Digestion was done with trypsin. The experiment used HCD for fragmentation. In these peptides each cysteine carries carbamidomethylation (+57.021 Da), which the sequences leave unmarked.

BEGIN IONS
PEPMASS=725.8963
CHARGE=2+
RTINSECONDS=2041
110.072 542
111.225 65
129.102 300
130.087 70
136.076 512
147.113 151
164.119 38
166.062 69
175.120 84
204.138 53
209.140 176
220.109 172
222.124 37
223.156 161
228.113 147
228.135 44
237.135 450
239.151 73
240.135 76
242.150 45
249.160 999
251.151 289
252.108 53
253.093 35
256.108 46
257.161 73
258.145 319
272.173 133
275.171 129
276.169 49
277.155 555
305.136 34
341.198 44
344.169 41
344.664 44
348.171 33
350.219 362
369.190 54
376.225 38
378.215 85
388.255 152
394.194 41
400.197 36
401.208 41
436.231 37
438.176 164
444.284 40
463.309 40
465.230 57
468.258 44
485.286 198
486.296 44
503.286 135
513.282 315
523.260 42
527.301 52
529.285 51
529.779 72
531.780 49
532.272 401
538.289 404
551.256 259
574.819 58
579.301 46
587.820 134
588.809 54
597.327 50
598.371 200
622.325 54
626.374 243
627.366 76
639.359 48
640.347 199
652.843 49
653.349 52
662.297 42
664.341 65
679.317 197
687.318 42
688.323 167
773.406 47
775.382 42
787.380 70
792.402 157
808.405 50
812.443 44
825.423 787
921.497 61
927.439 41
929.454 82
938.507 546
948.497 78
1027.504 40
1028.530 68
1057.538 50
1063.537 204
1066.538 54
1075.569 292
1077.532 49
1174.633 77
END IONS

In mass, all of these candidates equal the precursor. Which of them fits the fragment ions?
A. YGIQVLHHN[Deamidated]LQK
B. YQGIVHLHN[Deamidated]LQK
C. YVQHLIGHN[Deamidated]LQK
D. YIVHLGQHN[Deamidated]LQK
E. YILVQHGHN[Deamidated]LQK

Select D (YIVHLGQHN[Deamidated]LQK). Number of matched b and y ions: 10 for A, 10 for B, 10 for C, 20 for D and 13 for E.

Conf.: very high, 98%
Fragment matches: 249.160 -> a2, 825.423 -> y7, 277.155 -> b2, 938.507 -> y8, 110.072 -> imm H, 136.076 -> imm Y, 237.135 -> internal VH, 538.289 -> y9^2, 532.272 -> b9^2, 350.219 -> internal IVH, 258.145 -> y2-17, 513.282 -> b4, 129.102 -> y1-18, 1075.569 -> y9, 251.151 -> internal HL, 626.374 -> b5, 1063.537 -> b9, 598.371 -> a5, 640.347 -> y5, 485.286 -> a4, 209.140 -> internal VH-28, 438.176 -> internal GQHN[Deamidated], 223.156 -> internal HL-28, 388.255 -> y3, 147.113 -> y1, 503.286 -> y4, 587.820 -> y10^2, 275.171 -> y2, 948.497 -> b8, 1174.633 -> y10, 257.161 -> y2-18, 529.779 -> y9-17^2, 130.087 -> y1-17, 588.809 -> b10^2, 653.349 -> b11^2 iso1, 808.405 -> y7-17, 652.843 -> b11^2, 579.301 -> y10-17^2, 242.150 -> internal LQ, 523.260 -> b9-18^2, 376.225 -> b3, 436.231 -> internal HLGQ, 253.093 -> internal HN[Deamidated]